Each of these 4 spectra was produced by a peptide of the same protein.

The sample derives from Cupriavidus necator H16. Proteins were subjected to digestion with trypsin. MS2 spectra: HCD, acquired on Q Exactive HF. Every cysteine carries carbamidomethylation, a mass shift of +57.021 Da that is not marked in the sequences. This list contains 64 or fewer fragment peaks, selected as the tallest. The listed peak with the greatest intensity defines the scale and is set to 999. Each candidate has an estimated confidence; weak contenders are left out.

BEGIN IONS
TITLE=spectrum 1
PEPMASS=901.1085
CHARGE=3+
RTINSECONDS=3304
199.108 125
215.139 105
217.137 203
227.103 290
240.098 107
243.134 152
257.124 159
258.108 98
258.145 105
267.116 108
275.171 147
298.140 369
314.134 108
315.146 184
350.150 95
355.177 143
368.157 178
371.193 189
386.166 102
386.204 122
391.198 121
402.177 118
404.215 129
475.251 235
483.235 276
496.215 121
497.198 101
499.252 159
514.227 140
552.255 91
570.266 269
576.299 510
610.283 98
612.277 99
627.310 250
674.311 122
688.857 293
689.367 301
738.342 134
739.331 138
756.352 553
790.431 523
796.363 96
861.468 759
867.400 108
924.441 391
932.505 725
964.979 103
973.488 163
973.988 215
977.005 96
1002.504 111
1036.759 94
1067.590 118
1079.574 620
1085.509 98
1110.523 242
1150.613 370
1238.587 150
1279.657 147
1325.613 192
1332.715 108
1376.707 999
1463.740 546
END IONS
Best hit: LEQQGAEPAWQSPEAFAATITAEQK
Confidence: very high
Could also be: none
Peaks accounted for: [(199.108, "internal-EP-CO"), (215.139, "a_2"), (227.103, "internal-EP"), (240.098, "internal-EQ-H2O"), (243.134, "b_2"), (257.124, "internal-QQ"), (258.108, "internal-EQ"), (258.145, "y_2-NH3"), (275.171, "y_2"), (298.140, "internal-AEP"), (314.134, "internal-SPE"), (315.146, "internal-WQ"), (355.177, "internal-PAW"), (368.157, "internal-EQQ-H2O"), (371.193, "b_3"), (386.166, "internal-EQQ"), (386.204, "y_3-H2O"), (391.198, "internal-FAAT"), (402.177, "internal-WQS"), (404.215, "y_3"), (475.251, "y_4"), (483.235, "internal-PAWQ"), (499.252, "b_4"), (570.266, "internal-PAWQS"), (576.299, "y_5"), (610.283, "b_6-NH3"), (627.310, "b_6"), (688.857, "y_13(2+)"), (738.342, "b_7-H2O"), (739.331, "b_7-NH3"), (756.352, "b_7"), (790.431, "y_7"), (861.468, "y_8"), (924.441, "b_9"), (932.505, "y_9"), (964.979, "y_18-NH3(2+)"), (973.488, "y_18(2+)"), (973.988, "y_18(2+) isotope"), (1079.574, "y_10"), (1110.523, "b_10"), (1150.613, "y_11"), (1238.587, "b_11"), (1279.657, "y_12"), (1325.613, "b_12"), (1376.707, "y_13"), (1463.740, "y_14")]

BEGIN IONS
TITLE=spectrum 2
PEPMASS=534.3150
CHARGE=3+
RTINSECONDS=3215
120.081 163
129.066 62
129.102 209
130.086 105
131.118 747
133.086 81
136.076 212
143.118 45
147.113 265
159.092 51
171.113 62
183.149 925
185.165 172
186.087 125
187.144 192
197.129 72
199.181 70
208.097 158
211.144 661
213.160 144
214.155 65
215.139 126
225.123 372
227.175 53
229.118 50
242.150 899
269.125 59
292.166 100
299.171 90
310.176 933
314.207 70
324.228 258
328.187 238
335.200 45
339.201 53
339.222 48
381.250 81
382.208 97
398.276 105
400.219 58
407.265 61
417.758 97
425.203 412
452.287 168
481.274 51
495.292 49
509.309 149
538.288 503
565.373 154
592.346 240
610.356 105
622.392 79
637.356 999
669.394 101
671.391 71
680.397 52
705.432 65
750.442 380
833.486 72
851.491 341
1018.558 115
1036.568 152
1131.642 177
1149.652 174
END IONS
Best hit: LQPILGQTIVIDYK
Confidence: very high
Could also be: none
Peaks accounted for: [(129.102, "y_1-H2O"), (130.086, "y_1-NH3"), (136.076, "Y immonium"), (143.118, "internal-LG-CO"), (147.113, "y_1"), (171.113, "internal-LG"), (183.149, "internal-PI-CO"), (185.165, "internal-IV-CO"), (186.087, "internal-GQ"), (187.144, "internal-TI-CO"), (197.129, "internal-TI-H2O"), (199.181, "internal-IL-CO"), (211.144, "internal-PI"), (213.160, "internal-IV"), (214.155, "a_2"), (215.139, "internal-TI"), (225.123, "b_2-NH3"), (227.175, "internal-IL"), (229.118, "internal-ID"), (242.150, "b_2"), (292.166, "y_2-H2O"), (299.171, "internal-LGQ"), (310.176, "y_2"), (314.207, "internal-TIV"), (324.228, "internal-PIL"), (328.187, "internal-VID"), (339.201, "b_3"), (381.250, "internal-PILG"), (400.219, "internal-LGQT"), (425.203, "y_3"), (452.287, "b_4"), (481.274, "y_8-H2O(2+)"), (509.309, "internal-PILGQ"), (538.288, "y_4"), (565.373, "b_5"), (610.356, "internal-PILGQT"), (622.392, "b_6"), (637.356, "y_5"), (671.391, "y_12-H2O(2+)"), (680.397, "y_12(2+)"), (833.486, "b_8-H2O"), (851.491, "b_8"), (1018.558, "y_9-H2O"), (1036.568, "y_9"), (1131.642, "y_10-H2O"), (1149.652, "y_10")]

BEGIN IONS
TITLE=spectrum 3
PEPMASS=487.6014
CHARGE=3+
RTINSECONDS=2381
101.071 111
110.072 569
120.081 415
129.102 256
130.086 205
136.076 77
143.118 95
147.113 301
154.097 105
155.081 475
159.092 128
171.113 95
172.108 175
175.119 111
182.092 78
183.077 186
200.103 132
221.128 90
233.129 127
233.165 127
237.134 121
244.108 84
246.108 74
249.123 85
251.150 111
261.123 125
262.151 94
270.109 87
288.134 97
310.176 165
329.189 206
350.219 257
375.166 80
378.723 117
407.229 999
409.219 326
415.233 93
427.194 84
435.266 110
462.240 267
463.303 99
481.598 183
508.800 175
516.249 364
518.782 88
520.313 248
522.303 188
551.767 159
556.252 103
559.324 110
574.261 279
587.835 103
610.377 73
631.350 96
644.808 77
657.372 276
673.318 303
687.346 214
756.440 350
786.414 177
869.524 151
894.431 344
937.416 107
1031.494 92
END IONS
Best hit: QASGTFIVHIPYK
Confidence: very high
Could also be: none
Peaks accounted for: [(101.071, "a_1"), (110.072, "H immonium"), (120.081, "F immonium"), (129.102, "y_1-H2O"), (130.086, "y_1-NH3"), (136.076, "Y immonium"), (147.113, "y_1"), (172.108, "a_2"), (182.092, "b_2-H2O"), (183.077, "b_2-NH3"), (200.103, "b_2"), (221.128, "internal-TF-CO"), (233.129, "internal-PY-CO"), (237.134, "internal-VH"), (246.108, "internal-SGT"), (249.123, "internal-TF"), (251.150, "internal-HI"), (261.123, "internal-PY"), (270.109, "b_3-NH3"), (310.176, "y_2"), (329.189, "y_5(2+)"), (350.219, "internal-IVH"), (378.723, "y_6(2+)"), (407.229, "y_3"), (427.194, "b_5-H2O"), (435.266, "y_7(2+)"), (462.240, "b_9-H2O(2+)"), (463.303, "internal-IVHI"), (481.598, "p-H2O(3+)"), (508.800, "y_8(2+)"), (518.782, "b_10-H2O(2+)"), (520.313, "y_4"), (559.324, "y_9(2+)"), (574.261, "b_6-H2O"), (587.835, "y_10(2+)"), (631.350, "y_11(2+)"), (657.372, "y_5"), (687.346, "b_7-H2O"), (756.440, "y_6"), (786.414, "b_8-H2O"), (869.524, "y_7")]
Apparently also in the isolation window: LGWAHGDAEIFSR/3 at m/z 486.91, with b_2 171.113, y_1 175.119, y_2 262.151, y_3 409.219, y_4 522.303, y_8 894.431, b_9 937.416, y_9 1031.494

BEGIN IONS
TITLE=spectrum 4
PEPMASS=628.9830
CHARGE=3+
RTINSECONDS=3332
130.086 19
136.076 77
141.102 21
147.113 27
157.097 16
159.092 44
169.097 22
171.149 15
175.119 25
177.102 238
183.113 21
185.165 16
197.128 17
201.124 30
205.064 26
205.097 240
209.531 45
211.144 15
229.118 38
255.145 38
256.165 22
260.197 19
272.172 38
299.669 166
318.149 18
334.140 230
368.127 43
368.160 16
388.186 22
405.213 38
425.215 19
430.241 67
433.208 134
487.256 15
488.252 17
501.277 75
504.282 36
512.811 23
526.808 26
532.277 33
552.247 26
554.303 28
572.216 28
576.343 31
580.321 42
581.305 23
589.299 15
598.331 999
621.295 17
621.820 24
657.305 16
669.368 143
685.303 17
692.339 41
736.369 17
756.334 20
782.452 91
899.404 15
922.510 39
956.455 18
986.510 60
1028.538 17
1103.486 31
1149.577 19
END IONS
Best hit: GFEVVGFYGM[Oxidation]LAPAGTPR
Confidence: very high
Could also be: none
Peaks accounted for: [(136.076, "Y immonium"), (141.102, "internal-AP-CO"), (157.097, "internal-VG"), (169.097, "internal-AP"), (175.119, "y_1"), (177.102, "a_2"), (201.124, "internal-EV-CO"), (205.064, "internal-GM[Oxidation]"), (205.097, "b_2"), (229.118, "internal-EV"), (255.145, "y_2-NH3"), (256.165, "internal-VVG"), (272.172, "y_2"), (299.669, "y_6(2+)"), (318.149, "internal-GM[Oxidation]L"), (334.140, "b_3"), (368.127, "internal-YGM[Oxidation]"), (368.160, "internal-GFY"), (405.213, "a_4"), (430.241, "y_4"), (433.208, "b_4"), (501.277, "y_5"), (504.282, "a_5"), (532.277, "b_5"), (580.321, "y_6-H2O"), (581.305, "y_6-NH3"), (589.299, "b_6"), (598.331, "y_6"), (669.368, "y_7"), (736.369, "b_7"), (782.452, "y_8"), (922.510, "y_10-CH4SO"), (956.455, "b_9"), (986.510, "y_10"), (1103.486, "b_10"), (1149.577, "y_11")]

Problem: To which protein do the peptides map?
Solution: Probable extra-cytoplasmic solute receptor (H16_B0766, Q0K361).

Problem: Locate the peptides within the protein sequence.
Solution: LQPILGQTIVIDYK (66-79), QASGTFIVHIPYK (185-197), GFEVVGFYGMLAPAGTPR (257-274), LEQQGAEPAWQSPEAFAATITAEQK (297-321).

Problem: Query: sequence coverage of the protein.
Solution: 70/335 residues (21%).